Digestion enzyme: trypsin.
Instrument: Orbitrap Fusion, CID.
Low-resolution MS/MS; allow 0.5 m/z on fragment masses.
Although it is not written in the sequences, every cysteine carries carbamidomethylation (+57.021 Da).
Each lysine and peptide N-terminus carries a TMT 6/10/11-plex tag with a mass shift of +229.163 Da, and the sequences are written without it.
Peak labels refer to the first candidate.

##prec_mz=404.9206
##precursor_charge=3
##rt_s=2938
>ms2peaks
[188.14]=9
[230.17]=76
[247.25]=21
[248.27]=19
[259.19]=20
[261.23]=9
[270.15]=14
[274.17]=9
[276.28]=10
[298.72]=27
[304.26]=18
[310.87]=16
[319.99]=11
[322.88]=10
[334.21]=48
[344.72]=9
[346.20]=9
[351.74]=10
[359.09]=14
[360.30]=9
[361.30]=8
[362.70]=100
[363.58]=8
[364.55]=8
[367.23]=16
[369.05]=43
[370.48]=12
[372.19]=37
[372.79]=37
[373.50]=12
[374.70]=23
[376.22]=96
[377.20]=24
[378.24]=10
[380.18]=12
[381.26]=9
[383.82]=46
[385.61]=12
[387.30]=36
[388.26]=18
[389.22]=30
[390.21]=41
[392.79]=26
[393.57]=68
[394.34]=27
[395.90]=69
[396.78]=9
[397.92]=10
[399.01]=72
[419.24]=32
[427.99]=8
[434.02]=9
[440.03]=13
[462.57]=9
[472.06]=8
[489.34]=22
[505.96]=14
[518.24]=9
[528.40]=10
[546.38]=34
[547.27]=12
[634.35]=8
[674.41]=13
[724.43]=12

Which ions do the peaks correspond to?
376.22: y1 +K
489.34: y2 +L
546.38: y3 +G
674.41: y5 +GA
373.50: y6 2+ +A
367.23: b1 +H
270.15: b3 2+ +TA
298.72: b4 2+ +G
334.21: b5 2+ +A
724.43: b6 +G
362.70: b6 2+
419.24: b7 2+ +L
399.01: precursor-H2O 3+
377.20: y1 isotope
547.27: y3 isotope

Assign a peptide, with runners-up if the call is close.
HTAGAGLK
Chance of being right: 99%

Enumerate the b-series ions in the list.
b1, b3, b4, b5, b6 and b7.

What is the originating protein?
ATP-sensitive inward rectifier potassium channel 15 (KCNJ15, Q99712), residues 16 to 23.

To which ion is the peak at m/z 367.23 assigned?
m/z 367.23 is identified as b1, representing the first residue (H), charge 1+.

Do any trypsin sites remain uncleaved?
None.